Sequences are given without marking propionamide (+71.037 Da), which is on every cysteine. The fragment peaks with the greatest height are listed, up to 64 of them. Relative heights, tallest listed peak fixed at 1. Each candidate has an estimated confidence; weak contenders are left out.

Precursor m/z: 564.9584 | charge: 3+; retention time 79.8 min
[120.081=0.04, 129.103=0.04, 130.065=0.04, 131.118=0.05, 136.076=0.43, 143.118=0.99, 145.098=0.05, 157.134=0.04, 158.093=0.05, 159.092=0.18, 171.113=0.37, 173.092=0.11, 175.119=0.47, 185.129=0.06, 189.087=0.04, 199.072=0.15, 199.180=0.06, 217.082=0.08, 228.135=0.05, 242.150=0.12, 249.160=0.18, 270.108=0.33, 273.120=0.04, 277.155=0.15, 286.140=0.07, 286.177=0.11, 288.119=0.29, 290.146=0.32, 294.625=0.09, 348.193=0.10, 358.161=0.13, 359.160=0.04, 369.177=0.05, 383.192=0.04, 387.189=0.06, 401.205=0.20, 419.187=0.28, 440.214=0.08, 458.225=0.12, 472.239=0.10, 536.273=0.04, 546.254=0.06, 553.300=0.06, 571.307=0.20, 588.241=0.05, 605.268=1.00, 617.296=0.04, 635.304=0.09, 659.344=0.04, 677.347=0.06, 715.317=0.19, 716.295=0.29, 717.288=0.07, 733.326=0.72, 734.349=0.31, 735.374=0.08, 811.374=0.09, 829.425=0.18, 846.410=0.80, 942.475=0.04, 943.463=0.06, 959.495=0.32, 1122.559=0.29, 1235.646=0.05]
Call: AVDTALYILQWEDR (0.99)
Formula: C77H117N19O24; Matched intensity: 86%; Bonds covered: 12 of 13; Species: Bos taurus; Precursor neutral mass: 1691.853 Da
Assignments:
ion	m/z
y1	175.119
y2	290.146
y3	419.187
y4	605.268
y5	733.326
y6	846.410
y7	959.495
y8	1122.559
y9	1235.646
b2	171.113
b3	286.140
b4	387.189
b5	458.225
b6	571.307
y1-NH3	158.093
y2-NH3	273.120
y4-NH3	588.241
y4-NH3 2+	294.625
y5-H2O	715.317
y5-NH3	716.295
y5-H2O 2+	358.161
y7-NH3	942.475
b4-H2O	369.177
b5-H2O	440.214
b6-H2O	553.300
a2	143.118
TA-CO internal	145.098
AL-CO internal	157.134
TA internal	173.092
AL internal	185.129
DT-CO internal	189.087
DT-H2O internal	199.072
DT internal	217.082
LQ internal	242.150
LY-CO internal	249.160
DTA-H2O internal	270.108
LY internal	277.155
TAL internal	286.177
DTA internal	288.119
ALY internal	348.193
DTAL internal	401.205
immonium Y	136.076
immonium W	159.092

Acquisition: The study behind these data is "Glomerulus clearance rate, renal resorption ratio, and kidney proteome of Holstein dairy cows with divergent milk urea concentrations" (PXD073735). Sample species: Bos taurus. The sample was digested using trypsin. Data were collected on Q Exactive HF.